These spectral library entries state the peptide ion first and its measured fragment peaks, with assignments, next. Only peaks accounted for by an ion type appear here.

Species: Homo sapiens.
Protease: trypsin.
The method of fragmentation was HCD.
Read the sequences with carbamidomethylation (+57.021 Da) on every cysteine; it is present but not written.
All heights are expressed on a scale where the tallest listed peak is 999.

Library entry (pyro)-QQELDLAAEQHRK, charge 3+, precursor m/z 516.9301
m=110.0719;h=305 (immonium H)
m=129.1023;h=723 (y(1)-H2O)
m=130.0857;h=226 (y(1)-NH3)
m=147.1129;h=387 (y(1))
m=212.1035;h=285 (a(2))
m=240.0977;h=787 (b(2))
m=303.2113;h=136 (y(2))
m=352.1150;h=253 (b(3)-NH3)
m=369.1399;h=404 (b(3))
m=384.7081;h=228 (y(6)^2+)
m=420.2275;h=512 (y(7)^2+)
m=476.7684;h=645 (y(8)^2+)
m=534.2835;h=999 (y(9)^2+)
m=568.3367;h=115 (y(4))
m=581.8206;h=261 (y(10)-H2O^2+)
m=590.8253;h=552 (y(10)^2+)
m=646.3375;h=341 (y(11)-H2O^2+)
m=646.8291;h=219 (y(11)-NH3^2+)
m=655.3502;h=562 (y(11)^2+)
m=697.3657;h=651 (y(5))
m=768.4030;h=174 (y(6))
m=839.4384;h=138 (y(7))
Match confidence: 99%